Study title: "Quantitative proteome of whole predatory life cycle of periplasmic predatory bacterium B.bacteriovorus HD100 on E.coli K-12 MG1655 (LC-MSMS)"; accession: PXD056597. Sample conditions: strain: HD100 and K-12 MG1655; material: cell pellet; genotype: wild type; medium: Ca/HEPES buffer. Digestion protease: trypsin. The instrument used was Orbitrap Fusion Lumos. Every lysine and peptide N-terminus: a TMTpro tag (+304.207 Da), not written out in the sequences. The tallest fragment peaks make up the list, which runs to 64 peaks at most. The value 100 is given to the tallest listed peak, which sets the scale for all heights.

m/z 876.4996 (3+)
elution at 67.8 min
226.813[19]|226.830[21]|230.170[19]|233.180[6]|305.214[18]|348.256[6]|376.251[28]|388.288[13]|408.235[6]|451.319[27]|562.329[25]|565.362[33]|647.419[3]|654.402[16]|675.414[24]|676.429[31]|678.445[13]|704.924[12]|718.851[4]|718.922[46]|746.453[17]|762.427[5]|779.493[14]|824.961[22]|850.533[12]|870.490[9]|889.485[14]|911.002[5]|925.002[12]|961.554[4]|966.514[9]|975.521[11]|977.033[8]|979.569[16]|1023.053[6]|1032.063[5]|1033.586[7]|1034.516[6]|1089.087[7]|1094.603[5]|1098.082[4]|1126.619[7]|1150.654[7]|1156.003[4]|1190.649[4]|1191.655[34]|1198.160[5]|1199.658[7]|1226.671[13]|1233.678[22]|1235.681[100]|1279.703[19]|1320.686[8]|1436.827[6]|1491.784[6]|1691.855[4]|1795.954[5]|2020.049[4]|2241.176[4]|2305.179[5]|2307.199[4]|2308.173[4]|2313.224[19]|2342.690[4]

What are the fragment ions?
y1 +K (451.319) | y2 +N (565.362) | y3 +I (678.445) | y4 +T (779.493) | y5 +A (850.533) | y6 +E (979.569) | y7 +D (1094.603) | y8 +P (1191.655) | y9 +E (1320.686) | y12²⁺ +AEK (977.033) | y13²⁺ +L (1033.586) | y14²⁺ +W (1126.619) | b1 +A (376.251) | b2 +W (562.329) | b3 +L (675.414) | b4 +A (746.453) | b6²⁺ +EK (654.402) | b7 +E (1436.827) | b7²⁺ (718.922) | b9²⁺ +PD (824.961) | b10²⁺ +E (889.485) | b11²⁺ +A (925.002) | b12²⁺ +T (975.521) | b13²⁺ +I (1032.063) | b14²⁺ +N (1089.087) | y6-H2O (961.554) | b12-H2O²⁺ (966.514) | b13-H2O²⁺ (1023.053) | a1 (348.256) | a3 (647.419) | parent-H2O³⁺ (870.490) | internal-AEKE (762.427) | whole tag (305.214)

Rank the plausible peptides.
1. AWLAEKEPDEATINK: 99%

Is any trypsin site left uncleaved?
Missed after K6; count 1.

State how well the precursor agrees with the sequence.
By calculation the m/z is 876.5002, which means an error of -0.7 ppm.